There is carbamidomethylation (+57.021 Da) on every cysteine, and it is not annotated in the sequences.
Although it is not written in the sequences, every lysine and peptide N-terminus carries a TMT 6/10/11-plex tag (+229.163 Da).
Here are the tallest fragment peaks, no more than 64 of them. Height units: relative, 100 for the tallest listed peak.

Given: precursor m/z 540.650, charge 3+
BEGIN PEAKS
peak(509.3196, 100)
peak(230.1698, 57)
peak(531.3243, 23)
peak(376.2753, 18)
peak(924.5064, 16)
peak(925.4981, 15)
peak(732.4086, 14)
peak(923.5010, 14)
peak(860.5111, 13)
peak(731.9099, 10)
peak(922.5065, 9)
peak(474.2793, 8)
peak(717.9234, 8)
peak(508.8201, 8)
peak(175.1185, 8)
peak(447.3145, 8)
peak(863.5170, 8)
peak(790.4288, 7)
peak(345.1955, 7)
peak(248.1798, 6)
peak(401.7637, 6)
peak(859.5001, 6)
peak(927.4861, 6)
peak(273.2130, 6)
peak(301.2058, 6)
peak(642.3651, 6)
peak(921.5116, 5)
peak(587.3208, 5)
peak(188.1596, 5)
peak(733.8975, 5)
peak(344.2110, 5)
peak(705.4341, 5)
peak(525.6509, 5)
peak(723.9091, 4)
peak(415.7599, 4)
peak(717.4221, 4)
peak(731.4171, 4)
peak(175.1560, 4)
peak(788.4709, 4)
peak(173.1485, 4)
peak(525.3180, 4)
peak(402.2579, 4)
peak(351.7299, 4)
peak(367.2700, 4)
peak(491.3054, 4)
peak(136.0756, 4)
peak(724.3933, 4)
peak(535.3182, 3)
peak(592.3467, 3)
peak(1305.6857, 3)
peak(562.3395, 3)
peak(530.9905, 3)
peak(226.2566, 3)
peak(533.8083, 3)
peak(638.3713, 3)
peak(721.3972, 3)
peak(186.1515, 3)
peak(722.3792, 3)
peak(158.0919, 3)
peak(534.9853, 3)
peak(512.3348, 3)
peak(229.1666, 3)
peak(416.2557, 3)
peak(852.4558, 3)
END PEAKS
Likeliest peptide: DKQPMDAK 90%
Molecular formula: C62[13C]12H125N14[15N]3O20S
Annotation: 230.1698 -> whole tag, 345.1955 -> b1, 351.7299 -> b2++, 376.2753 -> y1, 415.7599 -> b3++, 447.3145 -> y2, 562.3395 -> y3, 587.3208 -> b6++, 638.3713 -> y7++, 790.4288 -> y5

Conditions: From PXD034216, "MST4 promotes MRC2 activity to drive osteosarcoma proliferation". The biological material was derived from Homo sapiens. Recorded for this sample: strain: SaOS-2; material: osteosarcoma cells; tmt mix: MST4 overexpression and empty vector control, three replicates each. Protease used: trypsin. MS instrument: Orbitrap Fusion | fragmentation: HCD.